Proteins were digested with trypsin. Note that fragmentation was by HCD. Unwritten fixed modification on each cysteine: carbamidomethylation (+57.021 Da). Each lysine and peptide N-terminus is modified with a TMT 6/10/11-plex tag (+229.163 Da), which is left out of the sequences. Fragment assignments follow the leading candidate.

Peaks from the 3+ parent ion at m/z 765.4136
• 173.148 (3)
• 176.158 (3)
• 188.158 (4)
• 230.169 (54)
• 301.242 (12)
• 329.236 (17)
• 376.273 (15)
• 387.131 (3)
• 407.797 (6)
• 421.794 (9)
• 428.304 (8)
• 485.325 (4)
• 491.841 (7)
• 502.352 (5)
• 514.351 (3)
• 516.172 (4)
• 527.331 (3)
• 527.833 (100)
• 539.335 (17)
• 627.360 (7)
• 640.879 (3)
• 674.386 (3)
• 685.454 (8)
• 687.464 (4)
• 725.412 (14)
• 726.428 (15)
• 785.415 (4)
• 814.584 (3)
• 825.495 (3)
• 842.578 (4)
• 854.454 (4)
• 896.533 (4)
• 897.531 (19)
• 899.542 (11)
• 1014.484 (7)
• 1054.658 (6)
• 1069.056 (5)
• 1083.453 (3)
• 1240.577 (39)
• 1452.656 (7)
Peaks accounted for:
- cleaved tag, 230.17
- a1, 301.24
- b1, 329.24
- y1, 376.27
- int. PEC, 387.13
- b4^2, 421.79
- b2, 428.30
- b3, 485.33
- int. VGK, 514.35
- int. PECE, 516.17
- b6^2, 527.83
- y2, 539.34
- int. GKPD, 627.36
- b8^2, 640.88
- y3, 725.41
- b10^2, 785.42
- a4, 814.58
- b4, 842.58
- y4, 854.45
- y5, 1014.48
- b6, 1054.66
- y7, 1240.58
- y9, 1452.66
Peptide candidates: {"VVGKPDPECEWYK": "99%"}
Modifications: only the fixed ones | Theoretical neutral mass: 2293.2385 Da | Precursor error: -8.5 ppm | Intensity explained: 76% | Residues the ladder does not order: P5-D6, P7-E8